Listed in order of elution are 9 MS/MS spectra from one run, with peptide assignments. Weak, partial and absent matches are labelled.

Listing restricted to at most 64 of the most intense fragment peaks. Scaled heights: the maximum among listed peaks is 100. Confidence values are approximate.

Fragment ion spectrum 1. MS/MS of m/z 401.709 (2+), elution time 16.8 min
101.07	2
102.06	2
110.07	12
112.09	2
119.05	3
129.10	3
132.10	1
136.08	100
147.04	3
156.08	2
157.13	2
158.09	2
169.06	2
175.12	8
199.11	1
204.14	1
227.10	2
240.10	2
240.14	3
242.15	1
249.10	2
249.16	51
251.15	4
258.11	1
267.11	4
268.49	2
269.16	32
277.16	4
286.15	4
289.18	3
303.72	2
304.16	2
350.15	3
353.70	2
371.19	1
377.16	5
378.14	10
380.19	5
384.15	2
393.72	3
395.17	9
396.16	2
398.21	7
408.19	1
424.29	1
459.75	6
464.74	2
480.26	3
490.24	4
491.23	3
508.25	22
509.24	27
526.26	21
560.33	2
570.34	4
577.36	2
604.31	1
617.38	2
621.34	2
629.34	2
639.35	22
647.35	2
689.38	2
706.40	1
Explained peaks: none
Assignment: no peptide assigned

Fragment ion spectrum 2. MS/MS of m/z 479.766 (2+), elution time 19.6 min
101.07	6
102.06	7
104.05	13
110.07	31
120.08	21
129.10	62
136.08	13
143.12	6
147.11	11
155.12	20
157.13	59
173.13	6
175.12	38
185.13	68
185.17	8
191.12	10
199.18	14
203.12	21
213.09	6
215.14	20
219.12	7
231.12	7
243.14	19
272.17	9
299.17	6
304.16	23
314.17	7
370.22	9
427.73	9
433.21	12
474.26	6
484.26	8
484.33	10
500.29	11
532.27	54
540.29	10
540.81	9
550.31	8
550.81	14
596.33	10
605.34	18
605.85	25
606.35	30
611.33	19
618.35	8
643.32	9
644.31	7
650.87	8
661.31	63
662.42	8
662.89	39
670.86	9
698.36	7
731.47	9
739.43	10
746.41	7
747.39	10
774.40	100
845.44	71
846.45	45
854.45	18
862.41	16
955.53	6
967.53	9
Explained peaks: y1 175.12, y2 304.16, y3 433.21, y4 532.27, y5 661.31, y6 774.40, y7 845.44, b2 185.13, a2 157.13, internal LE-CO 215.14, internal LE 243.14, internal ALE 314.17, imm. E 102.06
Assignment: IALEVEER
P(correct): 0.98
Modifications: none | Calculated mass: 957.5131 Da | Protein match: 4-hydroxy-3-methylbut-2-en-1-yl diphosphate synthase (flavodoxin) (ispG, A0A1M6B485) | Residues: 277-284

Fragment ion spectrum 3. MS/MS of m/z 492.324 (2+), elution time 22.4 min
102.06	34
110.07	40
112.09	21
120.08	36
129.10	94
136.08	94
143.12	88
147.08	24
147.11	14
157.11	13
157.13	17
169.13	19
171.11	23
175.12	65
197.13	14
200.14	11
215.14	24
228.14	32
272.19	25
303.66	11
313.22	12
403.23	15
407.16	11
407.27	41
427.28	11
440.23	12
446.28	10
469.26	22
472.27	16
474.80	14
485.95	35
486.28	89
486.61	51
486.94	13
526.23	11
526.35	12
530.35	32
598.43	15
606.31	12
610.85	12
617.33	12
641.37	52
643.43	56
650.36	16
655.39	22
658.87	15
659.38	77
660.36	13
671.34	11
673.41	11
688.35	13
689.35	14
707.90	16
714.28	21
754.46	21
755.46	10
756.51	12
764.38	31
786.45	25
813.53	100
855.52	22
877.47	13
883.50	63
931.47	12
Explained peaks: y1 175.12, y4 530.35, y5 643.43, y6 756.51, y7 813.53, y7++ 407.27, b2 171.11, b3 228.14, y1-H2O 157.11, a2 143.12, a3 200.14, imm. R-NH3 112.09
Assignment: GIGLLNKIR
P(correct): 0.80
Could also be: other, 0.20

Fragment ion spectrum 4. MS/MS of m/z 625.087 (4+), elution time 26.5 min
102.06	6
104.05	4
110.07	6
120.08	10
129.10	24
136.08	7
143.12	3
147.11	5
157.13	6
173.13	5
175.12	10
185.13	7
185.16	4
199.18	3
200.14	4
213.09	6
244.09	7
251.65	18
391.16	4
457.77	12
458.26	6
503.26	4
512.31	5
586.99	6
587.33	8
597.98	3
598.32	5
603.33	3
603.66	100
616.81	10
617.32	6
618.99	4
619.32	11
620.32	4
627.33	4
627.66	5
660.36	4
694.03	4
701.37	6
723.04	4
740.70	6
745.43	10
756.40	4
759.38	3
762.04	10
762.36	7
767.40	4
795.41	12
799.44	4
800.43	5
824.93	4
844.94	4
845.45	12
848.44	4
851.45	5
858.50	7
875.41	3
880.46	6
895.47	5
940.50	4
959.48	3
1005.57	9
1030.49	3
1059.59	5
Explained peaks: none
Assignment: unknown

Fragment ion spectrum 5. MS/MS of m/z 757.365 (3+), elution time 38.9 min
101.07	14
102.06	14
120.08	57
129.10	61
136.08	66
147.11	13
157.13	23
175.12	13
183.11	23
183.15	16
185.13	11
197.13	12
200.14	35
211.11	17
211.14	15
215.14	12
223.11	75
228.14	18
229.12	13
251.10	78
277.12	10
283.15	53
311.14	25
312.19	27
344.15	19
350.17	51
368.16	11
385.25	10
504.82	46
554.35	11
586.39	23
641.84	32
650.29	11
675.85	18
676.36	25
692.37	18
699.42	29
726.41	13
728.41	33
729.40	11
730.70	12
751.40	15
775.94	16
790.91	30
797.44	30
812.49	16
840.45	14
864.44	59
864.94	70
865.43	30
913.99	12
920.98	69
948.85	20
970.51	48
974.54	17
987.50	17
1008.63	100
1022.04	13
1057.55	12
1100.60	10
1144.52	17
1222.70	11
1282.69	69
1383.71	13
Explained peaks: none
Assignment: unknown

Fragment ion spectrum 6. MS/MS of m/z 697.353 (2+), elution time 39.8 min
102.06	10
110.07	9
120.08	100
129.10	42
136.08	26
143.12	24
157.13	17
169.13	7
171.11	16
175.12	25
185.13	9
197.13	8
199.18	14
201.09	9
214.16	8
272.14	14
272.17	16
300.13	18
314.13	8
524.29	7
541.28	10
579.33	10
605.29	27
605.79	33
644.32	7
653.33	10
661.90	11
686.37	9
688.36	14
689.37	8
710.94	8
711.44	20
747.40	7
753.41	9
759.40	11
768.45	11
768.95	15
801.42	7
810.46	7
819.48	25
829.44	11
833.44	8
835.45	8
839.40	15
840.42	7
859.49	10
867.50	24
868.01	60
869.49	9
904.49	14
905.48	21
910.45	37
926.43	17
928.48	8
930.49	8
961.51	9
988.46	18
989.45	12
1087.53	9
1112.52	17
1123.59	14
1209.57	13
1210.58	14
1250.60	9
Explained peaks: none
Assignment: no reliable match

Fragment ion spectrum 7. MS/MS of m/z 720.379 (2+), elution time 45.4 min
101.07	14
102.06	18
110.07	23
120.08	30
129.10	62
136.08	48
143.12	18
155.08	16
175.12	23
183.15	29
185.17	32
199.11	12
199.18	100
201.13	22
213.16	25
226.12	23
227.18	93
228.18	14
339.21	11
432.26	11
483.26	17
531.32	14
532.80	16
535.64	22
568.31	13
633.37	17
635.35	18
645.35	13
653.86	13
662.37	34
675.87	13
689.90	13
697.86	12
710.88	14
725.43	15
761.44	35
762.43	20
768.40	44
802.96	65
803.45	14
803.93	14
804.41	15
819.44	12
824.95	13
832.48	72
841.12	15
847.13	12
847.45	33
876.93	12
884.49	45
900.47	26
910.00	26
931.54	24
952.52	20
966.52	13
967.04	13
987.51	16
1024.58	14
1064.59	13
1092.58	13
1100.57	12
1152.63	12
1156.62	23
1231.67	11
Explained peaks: none
Assignment: none found

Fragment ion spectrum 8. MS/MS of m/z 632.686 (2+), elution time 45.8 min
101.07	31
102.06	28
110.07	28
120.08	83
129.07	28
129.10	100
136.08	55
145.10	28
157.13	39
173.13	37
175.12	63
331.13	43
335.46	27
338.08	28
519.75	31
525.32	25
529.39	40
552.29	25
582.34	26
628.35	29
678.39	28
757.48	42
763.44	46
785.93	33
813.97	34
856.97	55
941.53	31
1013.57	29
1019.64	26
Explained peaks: none
Assignment: unknown

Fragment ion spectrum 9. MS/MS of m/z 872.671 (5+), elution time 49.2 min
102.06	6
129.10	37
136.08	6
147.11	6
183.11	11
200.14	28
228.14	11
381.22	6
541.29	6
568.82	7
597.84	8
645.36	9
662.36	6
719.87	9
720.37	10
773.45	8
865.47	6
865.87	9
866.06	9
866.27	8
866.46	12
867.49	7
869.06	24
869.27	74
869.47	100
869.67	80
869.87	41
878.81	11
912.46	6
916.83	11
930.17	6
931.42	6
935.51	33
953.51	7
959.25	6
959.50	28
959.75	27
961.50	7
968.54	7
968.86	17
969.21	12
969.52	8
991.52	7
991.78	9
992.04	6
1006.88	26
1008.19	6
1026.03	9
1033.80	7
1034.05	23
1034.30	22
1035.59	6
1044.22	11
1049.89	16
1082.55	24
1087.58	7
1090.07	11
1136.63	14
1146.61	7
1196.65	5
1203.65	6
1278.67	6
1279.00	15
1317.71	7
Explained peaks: none
Assignment: unassigned

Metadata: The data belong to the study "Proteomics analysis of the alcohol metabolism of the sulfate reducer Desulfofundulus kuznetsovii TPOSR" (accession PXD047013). The origin of the sample is Desulfofundulus sp. TPOSR. Cell pellets sonicated in Tris-HCl, reduced (DTT), denatured (urea), alkylated (acrylamide), protein aggregation capture on magnetic beads, trypsin digestion, C8 cleanup; nanoLC C18 50 min gradient, Orbitrap Exploris 480 MS/MS, label-free quantification. Recorded for this sample: strain: TPOSR (DSM 110707); genome: GCF_011393055.1; material: cells; treatment: lactate (20 mM) as electron donor; time: mid-exponential phase. Proteins were subjected to digestion with trypsin. The fragmentation method was HCD, and the measurements were made on Orbitrap Exploris 480.